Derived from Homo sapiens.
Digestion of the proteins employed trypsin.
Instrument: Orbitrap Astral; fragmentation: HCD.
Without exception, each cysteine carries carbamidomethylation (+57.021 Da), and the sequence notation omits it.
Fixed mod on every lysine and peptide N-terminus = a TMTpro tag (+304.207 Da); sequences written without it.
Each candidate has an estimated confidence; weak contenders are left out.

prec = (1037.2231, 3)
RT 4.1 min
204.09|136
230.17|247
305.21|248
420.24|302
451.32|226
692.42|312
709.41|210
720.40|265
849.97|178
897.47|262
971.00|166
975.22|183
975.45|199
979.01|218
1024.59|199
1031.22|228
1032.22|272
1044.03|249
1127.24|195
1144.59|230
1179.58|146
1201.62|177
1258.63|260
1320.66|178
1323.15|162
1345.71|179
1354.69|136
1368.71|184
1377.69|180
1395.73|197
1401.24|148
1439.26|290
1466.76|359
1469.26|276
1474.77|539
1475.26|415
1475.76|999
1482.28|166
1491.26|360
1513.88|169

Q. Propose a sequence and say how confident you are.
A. DKGDEEEEGEEKLEEK, confident

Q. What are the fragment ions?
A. 692.42: y6^2; 420.24: b1; 897.47: y15^3; 305.21: whole tag; 1144.59: b12^2; 1031.22: precursor-H2O^3; 451.32: y1; 979.01: y11^2; 709.41: y3; 1024.59: b4; 1345.71: y15^2; 849.97: y9^2